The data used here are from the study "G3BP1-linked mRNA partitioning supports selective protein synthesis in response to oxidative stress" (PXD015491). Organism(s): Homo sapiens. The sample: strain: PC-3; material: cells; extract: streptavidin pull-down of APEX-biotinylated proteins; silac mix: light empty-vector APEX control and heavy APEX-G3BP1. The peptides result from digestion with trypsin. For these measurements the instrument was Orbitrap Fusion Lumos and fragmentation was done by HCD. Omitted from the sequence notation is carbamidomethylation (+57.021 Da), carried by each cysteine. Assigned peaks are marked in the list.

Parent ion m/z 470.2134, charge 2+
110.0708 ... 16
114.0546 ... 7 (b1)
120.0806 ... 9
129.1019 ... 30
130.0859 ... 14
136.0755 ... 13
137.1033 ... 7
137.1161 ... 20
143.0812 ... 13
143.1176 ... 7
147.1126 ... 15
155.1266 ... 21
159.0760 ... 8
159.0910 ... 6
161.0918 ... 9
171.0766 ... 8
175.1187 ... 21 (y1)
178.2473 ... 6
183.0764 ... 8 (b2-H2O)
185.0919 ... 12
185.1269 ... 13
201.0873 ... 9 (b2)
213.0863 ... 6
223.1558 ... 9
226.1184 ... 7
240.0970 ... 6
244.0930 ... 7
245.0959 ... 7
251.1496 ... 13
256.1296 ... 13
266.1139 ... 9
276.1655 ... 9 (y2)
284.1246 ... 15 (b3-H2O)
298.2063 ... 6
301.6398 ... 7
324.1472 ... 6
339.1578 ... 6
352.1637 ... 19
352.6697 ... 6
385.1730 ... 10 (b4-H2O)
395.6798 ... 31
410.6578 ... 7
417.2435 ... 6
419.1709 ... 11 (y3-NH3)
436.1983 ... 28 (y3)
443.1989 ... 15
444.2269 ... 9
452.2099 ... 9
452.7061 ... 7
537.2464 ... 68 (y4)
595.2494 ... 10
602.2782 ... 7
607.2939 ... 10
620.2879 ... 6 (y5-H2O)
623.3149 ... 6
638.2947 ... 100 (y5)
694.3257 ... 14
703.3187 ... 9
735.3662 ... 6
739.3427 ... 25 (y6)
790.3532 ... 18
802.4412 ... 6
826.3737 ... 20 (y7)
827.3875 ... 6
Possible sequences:
  [Acetyl]-ASTTTCTR: 99%
Calculated mass: 938.4127 Da | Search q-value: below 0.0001